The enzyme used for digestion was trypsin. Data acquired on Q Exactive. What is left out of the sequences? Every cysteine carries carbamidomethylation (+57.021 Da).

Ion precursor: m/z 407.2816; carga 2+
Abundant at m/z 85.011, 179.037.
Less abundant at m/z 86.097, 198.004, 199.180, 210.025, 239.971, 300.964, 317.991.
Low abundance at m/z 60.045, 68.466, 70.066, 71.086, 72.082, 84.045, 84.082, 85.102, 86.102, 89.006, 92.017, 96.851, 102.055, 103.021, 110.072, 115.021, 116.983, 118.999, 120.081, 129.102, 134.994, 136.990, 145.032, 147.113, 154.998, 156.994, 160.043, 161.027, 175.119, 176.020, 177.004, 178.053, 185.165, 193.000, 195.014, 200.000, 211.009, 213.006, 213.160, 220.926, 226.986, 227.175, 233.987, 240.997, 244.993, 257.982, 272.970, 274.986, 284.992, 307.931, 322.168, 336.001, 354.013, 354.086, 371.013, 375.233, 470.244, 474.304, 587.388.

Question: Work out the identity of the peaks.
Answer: 175.119 -> y1 +R, 375.233 -> y3 +VT, 474.304 -> y4 +V, 587.388 -> y5 +L, 227.175 -> b2 +LL, 199.180 -> a2, 72.082 -> immonium V, 86.097 -> immonium L/I

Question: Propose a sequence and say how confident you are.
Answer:
1. LLLVVTR	0.85

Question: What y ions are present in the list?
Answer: y1, y3, y4 and y5.

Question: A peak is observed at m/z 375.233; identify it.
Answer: m/z 375.233 is assigned as y3, that is, the last 3 residues (VTR), charge 1+.